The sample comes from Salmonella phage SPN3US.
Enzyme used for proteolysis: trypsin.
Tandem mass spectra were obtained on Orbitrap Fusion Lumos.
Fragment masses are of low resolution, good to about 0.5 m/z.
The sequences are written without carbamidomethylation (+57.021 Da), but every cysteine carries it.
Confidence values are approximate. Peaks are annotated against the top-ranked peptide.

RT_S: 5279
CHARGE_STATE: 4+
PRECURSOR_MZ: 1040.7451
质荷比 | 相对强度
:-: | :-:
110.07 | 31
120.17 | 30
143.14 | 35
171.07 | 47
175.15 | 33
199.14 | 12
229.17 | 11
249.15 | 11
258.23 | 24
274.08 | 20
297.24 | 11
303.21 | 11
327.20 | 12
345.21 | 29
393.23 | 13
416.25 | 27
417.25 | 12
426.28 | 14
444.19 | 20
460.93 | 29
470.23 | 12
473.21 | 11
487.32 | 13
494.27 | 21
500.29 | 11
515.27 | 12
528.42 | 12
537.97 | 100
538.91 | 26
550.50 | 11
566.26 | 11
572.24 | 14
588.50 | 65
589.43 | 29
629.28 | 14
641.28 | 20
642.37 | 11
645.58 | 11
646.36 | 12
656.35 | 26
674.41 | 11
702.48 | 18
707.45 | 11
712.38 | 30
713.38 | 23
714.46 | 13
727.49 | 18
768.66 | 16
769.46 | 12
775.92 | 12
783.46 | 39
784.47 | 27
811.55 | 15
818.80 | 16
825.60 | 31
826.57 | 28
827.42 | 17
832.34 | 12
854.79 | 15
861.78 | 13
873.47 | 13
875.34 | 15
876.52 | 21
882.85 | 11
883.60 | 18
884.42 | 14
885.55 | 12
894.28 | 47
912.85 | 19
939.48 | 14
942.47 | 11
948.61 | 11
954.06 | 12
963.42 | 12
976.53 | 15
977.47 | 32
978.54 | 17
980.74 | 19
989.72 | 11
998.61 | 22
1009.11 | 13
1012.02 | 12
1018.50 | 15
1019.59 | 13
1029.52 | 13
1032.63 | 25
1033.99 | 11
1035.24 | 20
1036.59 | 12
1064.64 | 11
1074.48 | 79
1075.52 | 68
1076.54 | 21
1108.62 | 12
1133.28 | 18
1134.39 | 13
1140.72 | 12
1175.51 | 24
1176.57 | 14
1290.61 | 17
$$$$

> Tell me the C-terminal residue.
Arginine (R)

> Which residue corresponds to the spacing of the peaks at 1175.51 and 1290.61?
The peaks are 115.10 apart, matching aspartate (D) with residue mass 115.03.

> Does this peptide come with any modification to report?
The answer is no.

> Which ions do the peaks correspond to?
y1 +R	175.15
y3 +SM	393.23
y4 +T	494.27
y5 +F	641.28
y6 +A	712.38
y7 +A	783.46
y8^2+ +H	460.93
y9 +G	977.47
y10 +P	1074.48
y10^2+	537.97
y11 +T	1175.51
y11^2+	588.50
y12 +D	1290.61
b2 +VA	171.07
b3 +S	258.23
b5 +GE	444.19
b6 +A	515.27
b7 +G	572.24
b8 +G	629.28
b12	1108.62
b17^2+	825.60
b4-18	297.24
b5-18	426.28
a2	143.14
b23^2+ or y21-18^2+	1133.28
prec-18^4+	1036.59
H immonium	110.07
F immonium	120.17
y5 iso1	642.37
y9 iso1	978.54
y11 iso1	1176.57

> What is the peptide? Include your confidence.
VASGEAGGITQHIGAYHVETDNGMITFLDTPGHAAFTSMR - near certain

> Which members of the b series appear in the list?
b2, b3, b5, b6, b7, b8, b12 and b17.

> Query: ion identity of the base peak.
It is y10^2+ at m/z 537.97: the last 10 residues (PGHAAFTSMR), charge 2+.

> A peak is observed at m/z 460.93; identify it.
That peak, m/z 460.93, is y8^2+: the last 8 residues (HAAFTSMR), charge 2+.

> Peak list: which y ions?
y1, y3, y4, y5, y6, y7, y8, y9, y10, y11 and y12.